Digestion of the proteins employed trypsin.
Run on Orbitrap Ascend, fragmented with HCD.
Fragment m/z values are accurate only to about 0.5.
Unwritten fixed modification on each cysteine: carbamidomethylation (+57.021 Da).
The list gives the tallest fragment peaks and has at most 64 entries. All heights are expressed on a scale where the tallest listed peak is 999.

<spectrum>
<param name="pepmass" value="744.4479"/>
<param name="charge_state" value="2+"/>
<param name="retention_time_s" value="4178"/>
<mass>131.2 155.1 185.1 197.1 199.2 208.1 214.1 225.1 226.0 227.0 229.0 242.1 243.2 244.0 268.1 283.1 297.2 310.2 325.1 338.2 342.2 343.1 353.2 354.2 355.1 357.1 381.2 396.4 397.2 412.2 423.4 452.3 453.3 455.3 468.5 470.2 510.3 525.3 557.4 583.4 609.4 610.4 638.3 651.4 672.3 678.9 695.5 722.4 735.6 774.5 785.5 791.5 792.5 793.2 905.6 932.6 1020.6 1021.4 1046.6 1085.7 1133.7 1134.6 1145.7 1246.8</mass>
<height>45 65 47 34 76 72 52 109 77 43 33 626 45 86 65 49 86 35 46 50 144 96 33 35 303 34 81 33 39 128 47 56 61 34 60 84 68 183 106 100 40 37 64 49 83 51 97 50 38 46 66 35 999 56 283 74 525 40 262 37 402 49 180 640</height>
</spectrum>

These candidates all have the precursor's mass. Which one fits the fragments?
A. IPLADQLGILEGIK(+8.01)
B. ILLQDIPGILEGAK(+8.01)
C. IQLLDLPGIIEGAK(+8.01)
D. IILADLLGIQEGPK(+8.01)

Best fit: C

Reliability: near certain
Matched peaks:
* 155.1 = y1+
* 208.1 = y2-H2O+
* 214.1 = a2+
* 225.1 = b2-NH3+
* 242.1 = b2+
* 283.1 = y3+
* 338.2 = b3-NH3+
* 355.1 = b3+
* 412.2 = y4+
* 453.3 = y9++
* 468.5 = b4+
* 525.3 = y5+
* 583.4 = b5+
* 638.3 = y6+
* 695.5 = y7+
* 735.6 = precursor-H2O++
* 774.5 = y8-H2O+
* 792.5 = y8+
* 905.6 = y9+
* 1020.6 = y10+
* 1133.7 = y11+
* 1134.6 = y11+ M+1
* 1246.8 = y12+